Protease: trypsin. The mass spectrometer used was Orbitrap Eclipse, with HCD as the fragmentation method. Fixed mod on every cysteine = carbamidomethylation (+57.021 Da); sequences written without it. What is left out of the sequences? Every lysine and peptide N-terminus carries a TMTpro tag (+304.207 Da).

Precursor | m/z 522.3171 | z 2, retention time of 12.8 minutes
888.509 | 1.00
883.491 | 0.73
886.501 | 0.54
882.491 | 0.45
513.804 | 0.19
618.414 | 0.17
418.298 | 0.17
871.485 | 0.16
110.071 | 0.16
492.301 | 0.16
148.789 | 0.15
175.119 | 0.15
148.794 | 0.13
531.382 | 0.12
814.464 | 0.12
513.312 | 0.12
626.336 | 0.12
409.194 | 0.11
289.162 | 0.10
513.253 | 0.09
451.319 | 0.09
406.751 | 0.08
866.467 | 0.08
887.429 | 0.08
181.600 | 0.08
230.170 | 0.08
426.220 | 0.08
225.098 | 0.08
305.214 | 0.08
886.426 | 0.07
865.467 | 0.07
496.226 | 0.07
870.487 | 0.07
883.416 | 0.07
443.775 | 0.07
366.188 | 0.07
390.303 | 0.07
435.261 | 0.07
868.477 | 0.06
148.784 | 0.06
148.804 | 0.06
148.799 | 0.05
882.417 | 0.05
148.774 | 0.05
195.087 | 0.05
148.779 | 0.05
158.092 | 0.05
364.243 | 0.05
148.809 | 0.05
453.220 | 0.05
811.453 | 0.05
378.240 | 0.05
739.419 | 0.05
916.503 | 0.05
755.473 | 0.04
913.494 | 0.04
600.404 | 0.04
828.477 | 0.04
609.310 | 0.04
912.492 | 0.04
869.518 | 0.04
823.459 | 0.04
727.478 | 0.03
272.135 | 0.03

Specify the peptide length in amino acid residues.
Number of residues: 7.

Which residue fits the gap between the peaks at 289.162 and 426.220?
The step is 137.058; histidine (H) has residue mass 137.059 and matches it.

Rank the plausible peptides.
LLSHGGR - almost certain, 99%

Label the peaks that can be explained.
y1 175.119; y3 289.162; y4 426.220; y5 513.253; y6 626.336; b1 418.298; b2 531.382; b3 618.414; b4 755.473; b4^2+ 378.240; b5^2+ 406.751; b6 869.518; b6^2+ 435.261; y1-17 158.092; y3-17 272.135; y4-17 409.194; y5-17 496.226; y6-17 609.310; b3-18 600.404; a1 390.303; a4 727.478; prec-18^2+ 513.312; prec-17^2+ 513.804; H immonium 110.071; cleaved tag 305.214

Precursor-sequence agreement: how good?
The computed m/z is 522.3177; the error is therefore -1.1 ppm.

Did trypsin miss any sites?
Missed sites: 0.

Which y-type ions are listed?
y1, y3, y4, y5 and y6.

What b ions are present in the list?
b1, b2, b3, b4, b5 and b6.